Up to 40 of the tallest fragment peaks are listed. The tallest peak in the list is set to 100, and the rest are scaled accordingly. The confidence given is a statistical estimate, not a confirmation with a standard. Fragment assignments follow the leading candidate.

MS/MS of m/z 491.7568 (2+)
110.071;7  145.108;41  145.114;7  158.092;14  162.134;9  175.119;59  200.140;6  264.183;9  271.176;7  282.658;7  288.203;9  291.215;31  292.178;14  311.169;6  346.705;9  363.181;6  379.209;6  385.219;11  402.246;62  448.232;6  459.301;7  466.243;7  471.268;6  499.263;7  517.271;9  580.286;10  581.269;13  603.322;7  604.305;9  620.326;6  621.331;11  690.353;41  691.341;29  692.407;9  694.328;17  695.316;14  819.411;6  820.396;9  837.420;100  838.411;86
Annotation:
cleaved tag 145.108
y1-NH3 158.092
y1 175.119
a1 264.183
b1 292.178
b2 379.209
b3-H2O 448.232
b3 466.243
y4-H2O 499.263
y4 517.271
y5 604.305
y6 691.341
Top candidate: [iTRAQ4plex]-FSSINDR
Confidence: 85%
Competing matches: [iTRAQ4plex]-FSSASSPR 10%
More than one sequence is compatible with the scan.
Intensity explained: 29%
Cleavages seen: 4 of 6
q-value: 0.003
Protein match: Zinc finger ZZ-type and EF-hand domain-containing protein 1 (Zzef1, Q5SSH7)
Residues: 1660-1666
Protein's organism: Mus musculus
Measured neutral mass: 981.499 Da

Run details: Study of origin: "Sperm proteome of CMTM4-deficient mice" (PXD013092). Sample source (organism): Mus musculus. Conditions of this sample: material: sperm; itraq mix: Cmtm4 knockout and wild type. Proteolytic enzyme: trypsin. The peptides were measured on Q Exactive.